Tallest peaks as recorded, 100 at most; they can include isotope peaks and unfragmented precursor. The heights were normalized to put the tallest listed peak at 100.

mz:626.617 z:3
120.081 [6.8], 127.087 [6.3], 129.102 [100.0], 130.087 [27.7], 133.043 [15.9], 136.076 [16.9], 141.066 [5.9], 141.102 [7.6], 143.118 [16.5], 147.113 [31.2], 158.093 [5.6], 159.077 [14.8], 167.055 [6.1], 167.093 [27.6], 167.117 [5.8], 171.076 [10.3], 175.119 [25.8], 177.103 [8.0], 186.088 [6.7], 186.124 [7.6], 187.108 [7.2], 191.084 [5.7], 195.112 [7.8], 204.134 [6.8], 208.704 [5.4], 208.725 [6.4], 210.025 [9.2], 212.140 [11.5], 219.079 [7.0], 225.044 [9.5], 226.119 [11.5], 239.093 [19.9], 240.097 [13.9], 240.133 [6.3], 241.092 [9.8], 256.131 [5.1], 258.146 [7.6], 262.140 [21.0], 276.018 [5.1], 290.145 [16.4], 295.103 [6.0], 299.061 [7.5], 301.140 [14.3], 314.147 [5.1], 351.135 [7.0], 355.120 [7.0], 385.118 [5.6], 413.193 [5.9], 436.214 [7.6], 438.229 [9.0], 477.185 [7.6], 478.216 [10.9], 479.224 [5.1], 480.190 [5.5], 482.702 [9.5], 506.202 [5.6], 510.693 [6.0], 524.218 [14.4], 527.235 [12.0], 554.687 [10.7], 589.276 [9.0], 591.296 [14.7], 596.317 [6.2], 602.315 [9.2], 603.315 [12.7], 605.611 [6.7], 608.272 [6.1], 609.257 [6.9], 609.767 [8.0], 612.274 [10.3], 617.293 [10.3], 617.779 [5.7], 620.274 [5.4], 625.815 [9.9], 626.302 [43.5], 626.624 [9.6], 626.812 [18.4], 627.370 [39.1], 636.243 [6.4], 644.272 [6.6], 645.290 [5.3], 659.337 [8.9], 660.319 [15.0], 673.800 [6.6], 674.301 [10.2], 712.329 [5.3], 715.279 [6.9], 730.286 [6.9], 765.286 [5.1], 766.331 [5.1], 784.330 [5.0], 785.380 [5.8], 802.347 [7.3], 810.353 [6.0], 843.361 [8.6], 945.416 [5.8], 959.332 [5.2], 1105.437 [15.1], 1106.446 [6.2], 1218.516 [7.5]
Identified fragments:
m/z 147.11: y1
m/z 262.14: y2
m/z 478.22: y4
m/z 591.30: y5
m/z 785.38: y6
m/z 945.42: y7
m/z 1105.44: y8
m/z 1218.52: y9
m/z 609.77: y9^2
m/z 645.29: y10^2
m/z 673.80: y11^2
m/z 766.33: y13^2
m/z 589.28: b6
m/z 660.32: b7
m/z 644.27: b11^2
m/z 129.10: y1-H2O
m/z 130.09: y1-NH3
m/z 212.14: b2-CH4SO
m/z 596.32: b7-CH4SO
m/z 314.15: internal ANAG
m/z 133.04: imm(C(cam))
m/z 479.22: y4 M+1
m/z 674.30: y11^2 M+1
m/z 1106.45: y8 M+1
Suggested sequence: KM[+15.9949]ANAGAIC[+57.0215]C[+57.0215]H[+57.0215]LSEDK
Confidence: 0.90
Chemical formula: C74H124N24O27S3
Matched intensity: 32%
Backbone bonds with an ion: 11 of 15
Stretches of unproven order: K1-A3, N4-A5, S13-E14

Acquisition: Protease: trypsin. Recorded with HCD fragmentation (instrument: Q Exactive HF).